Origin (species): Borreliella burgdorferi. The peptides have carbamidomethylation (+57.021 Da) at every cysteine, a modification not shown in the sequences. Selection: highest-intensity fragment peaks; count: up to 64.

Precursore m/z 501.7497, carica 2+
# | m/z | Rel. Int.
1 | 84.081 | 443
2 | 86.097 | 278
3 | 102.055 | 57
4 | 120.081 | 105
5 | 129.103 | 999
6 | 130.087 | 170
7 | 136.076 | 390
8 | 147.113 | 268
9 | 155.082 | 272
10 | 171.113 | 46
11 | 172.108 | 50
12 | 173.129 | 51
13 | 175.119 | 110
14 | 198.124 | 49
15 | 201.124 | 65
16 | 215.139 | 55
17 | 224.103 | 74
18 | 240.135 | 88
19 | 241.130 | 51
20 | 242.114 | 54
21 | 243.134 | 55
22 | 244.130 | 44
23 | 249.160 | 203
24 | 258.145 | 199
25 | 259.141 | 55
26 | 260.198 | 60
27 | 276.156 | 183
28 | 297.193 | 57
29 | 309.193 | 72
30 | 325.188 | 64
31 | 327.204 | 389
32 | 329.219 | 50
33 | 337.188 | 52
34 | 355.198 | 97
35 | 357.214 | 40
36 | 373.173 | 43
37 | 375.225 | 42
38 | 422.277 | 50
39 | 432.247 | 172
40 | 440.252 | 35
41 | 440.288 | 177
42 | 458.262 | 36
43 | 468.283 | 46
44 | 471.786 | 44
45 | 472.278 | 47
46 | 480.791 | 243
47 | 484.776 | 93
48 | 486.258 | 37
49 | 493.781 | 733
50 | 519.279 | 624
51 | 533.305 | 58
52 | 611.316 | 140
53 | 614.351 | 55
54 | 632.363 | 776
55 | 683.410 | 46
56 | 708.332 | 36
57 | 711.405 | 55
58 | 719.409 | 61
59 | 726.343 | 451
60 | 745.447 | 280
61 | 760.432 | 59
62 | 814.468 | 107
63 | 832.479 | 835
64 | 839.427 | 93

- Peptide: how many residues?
  Its length is 7 residues.

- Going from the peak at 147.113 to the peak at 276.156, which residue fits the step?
  The separation is 129.043, consistent with glutamate (E) at residue mass 129.043.

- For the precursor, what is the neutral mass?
  Neutral mass: 1001.485 Da; formula: (m/z − 1.00728) × 2.

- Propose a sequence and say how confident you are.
  KEIY(ph)IEK (0.98)

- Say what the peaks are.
  147.113 is y1; 276.156 is y2; 373.173 is y5 2+; 258.145 is b2; 129.103 is y1-H2O; 130.087 is y1-NH3; 240.135 is b2-H2O; 84.081 is immonium K-NH3; 86.097 is immonium L/I; 102.055 is immonium E; 136.076 is immonium Y

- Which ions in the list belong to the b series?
  b2.

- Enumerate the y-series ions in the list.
  y1, y2 and y5.

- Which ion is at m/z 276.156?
  m/z 276.156 is labelled y2, which refers to the last 2 residues (EK), charge 1+.

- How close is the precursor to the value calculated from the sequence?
  Using the theoretical m/z of 501.7490, one obtains an error of +1.4 ppm.